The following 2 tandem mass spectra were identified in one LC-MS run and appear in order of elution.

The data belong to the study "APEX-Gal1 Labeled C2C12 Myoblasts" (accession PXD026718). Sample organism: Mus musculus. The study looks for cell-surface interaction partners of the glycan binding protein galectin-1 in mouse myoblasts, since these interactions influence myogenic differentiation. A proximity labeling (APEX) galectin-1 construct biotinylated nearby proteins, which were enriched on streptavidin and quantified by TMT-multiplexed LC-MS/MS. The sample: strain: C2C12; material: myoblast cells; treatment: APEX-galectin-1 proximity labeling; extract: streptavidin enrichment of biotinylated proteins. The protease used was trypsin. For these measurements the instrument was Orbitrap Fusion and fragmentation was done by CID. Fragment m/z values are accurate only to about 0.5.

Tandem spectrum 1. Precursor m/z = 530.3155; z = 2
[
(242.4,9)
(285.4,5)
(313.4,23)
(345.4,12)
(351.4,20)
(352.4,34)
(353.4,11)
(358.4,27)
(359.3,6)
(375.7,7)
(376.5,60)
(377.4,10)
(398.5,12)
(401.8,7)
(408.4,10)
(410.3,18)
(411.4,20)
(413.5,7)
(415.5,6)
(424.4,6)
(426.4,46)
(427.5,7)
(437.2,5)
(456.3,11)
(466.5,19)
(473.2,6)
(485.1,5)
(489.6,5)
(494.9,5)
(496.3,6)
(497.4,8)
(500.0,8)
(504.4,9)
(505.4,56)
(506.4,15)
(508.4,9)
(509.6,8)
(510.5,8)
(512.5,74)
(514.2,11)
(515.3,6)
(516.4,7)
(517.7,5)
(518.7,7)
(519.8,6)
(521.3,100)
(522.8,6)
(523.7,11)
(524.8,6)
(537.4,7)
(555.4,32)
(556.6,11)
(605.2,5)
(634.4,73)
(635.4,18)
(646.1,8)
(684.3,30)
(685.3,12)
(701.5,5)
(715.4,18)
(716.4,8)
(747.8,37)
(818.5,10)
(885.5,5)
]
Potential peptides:
1. GALALEEK(tmt) [very strong]
Molecular formula: C44[13C]4H83N10[15N]O15
Backbone bonds with an ion: 6 of 7
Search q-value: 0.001
Organism: Mus musculus
Fragment matches: precursor-H2O(2+) = 521.3, y3 = 634.4, y1 = 376.5, y2 = 505.4, b5 = 426.4, y4 = 747.8, b6 = 555.4, b7 = 684.3, y1-H2O = 358.4, b4 = 313.4, y6(2+) = 466.5, y3 iso1 = 635.4, y2 iso1 = 506.4, b7 iso1 = 685.3, b6 iso1 = 556.6, y1 iso1 = 377.4, b5-H2O = 408.4, y5 = 818.5, b3 = 242.4, b6-H2O = 537.4, b5 iso1 = 427.5

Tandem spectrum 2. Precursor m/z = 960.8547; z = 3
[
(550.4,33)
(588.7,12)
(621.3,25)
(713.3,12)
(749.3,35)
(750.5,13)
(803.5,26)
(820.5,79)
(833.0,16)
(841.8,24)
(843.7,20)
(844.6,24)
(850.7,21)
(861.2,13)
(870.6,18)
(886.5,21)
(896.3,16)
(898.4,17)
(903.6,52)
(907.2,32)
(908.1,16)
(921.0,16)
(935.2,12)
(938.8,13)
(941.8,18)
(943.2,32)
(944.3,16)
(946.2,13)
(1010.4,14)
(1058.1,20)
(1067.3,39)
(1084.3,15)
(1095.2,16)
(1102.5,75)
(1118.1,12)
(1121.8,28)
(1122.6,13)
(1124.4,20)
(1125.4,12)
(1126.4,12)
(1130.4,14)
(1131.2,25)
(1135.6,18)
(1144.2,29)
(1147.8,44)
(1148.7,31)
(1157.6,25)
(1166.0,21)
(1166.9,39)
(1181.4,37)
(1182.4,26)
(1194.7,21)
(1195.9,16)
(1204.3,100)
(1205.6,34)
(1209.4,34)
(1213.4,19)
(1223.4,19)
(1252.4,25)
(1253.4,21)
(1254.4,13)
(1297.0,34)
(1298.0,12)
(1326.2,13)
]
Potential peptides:
1. SLVGLGGTK(tmt)SISISVAGGGGGFGAAGGFGGR [strong]
Molecular formula: C123[13C]4H207N36[15N]O39
Backbone bonds with an ion: 13 of 30
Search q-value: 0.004
Organism: Homo sapiens
Fragment matches: y13 = 1067.3, y15 = 1181.4, y9 = 749.3, b28(2+) = 1297.0, y6 = 550.4, b18(2+) = 907.2, y15 iso1 = 1182.4, y7 = 621.3, y16 = 1252.4, b26(2+) = 1194.7, b25(2+) = 1166.0, y16 iso1 = 1253.4, b16(2+) = 850.7, y14 = 1124.4, b27(2+) = 1223.4, b23(2+) = 1095.2, y10 = 896.3, y12 = 1010.4, y9 iso1 = 750.5, y14 iso1 = 1125.4